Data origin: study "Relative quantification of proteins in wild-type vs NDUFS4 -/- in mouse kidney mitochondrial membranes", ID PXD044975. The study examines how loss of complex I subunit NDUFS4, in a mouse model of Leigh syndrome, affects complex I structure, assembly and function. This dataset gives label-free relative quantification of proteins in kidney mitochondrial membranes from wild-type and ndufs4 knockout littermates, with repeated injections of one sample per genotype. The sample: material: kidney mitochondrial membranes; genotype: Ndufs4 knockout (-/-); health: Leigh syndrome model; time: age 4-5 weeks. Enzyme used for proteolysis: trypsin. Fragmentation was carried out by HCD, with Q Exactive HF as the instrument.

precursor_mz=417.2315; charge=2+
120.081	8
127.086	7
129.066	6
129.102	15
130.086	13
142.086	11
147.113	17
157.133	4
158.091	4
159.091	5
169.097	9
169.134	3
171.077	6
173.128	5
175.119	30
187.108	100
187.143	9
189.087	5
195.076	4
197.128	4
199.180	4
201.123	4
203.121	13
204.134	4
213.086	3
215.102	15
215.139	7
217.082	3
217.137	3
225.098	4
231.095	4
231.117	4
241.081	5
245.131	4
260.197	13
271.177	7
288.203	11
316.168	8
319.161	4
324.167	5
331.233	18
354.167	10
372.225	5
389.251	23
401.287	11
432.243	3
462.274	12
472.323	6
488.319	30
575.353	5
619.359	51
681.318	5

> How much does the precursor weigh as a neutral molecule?
It is 832.448 Da, since (m/z − 1.00728) × 2 gives that value.

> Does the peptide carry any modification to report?
The answer is no.

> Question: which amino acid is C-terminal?
It is arginine (R).

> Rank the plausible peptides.
DVMVTIR, 99%

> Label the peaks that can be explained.
* 187.108 = a2+
* 619.359 = y5+
* 488.319 = y4+
* 175.119 = y1+
* 389.251 = y3+
* 215.102 = b2+
* 203.121 = internal VM-CO
* 288.203 = y2+
* 187.143 = internal TI-CO
* 215.139 = internal TI
* 271.177 = y2-NH3+
* 173.128 = internal VT-CO
* 372.225 = y3-NH3+
* 231.117 = internal VM
* 197.128 = internal TI-H2O
* 201.123 = internal VT
* 158.091 = y1-NH3+

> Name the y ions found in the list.
y1, y2, y3, y4 and y5.

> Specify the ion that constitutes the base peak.
The annotation at m/z 187.108 is a2+, which stands for the first 2 residues (DV), charge 1+, minus CO.

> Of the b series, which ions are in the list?
b2.